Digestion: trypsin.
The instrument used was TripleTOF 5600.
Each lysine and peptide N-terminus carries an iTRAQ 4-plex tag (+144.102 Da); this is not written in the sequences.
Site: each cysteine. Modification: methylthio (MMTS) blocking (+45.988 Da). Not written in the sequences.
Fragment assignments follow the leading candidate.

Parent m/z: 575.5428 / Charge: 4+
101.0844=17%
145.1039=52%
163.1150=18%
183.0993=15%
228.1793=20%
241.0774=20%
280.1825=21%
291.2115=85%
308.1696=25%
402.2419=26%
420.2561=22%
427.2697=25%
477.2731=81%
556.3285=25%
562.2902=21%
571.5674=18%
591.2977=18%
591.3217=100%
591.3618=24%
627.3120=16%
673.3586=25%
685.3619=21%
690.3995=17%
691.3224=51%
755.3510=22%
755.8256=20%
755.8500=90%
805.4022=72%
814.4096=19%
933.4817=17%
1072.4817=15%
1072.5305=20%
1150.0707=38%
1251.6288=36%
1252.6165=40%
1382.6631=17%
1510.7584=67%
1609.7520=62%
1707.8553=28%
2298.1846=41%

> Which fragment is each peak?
{"280.1825": "a(1)", "291.2115": "y(1)", "308.1696": "b(1)", "402.2419": "y(2)-H2O", "420.2561": "y(2)", "477.2731": "y(3)", "562.2902": "b(7)++", "591.3217": "y(4)", "673.3586": "y(5)-NH3", "685.3619": "int. PGKEE", "690.3995": "y(5)", "691.3224": "b(9)++", "755.8500": "b(10)++", "805.4022": "b(11)++", "814.4096": "int. PGKEEE", "1150.0707": "parent++", "1252.6165": "b(8)", "1609.7520": "b(11)"}

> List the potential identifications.
1. YMPGKEEEEEVVNGEK (0.99)

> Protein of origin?
Adenine nucleotide transporter BT1, chloroplastic/mitochondrial (BT1, Q9SUV1), residues 76 to 91.

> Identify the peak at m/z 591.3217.
m/z 591.3217 is due to y(4), that is, the last 4 residues (NGEK), charge 1+.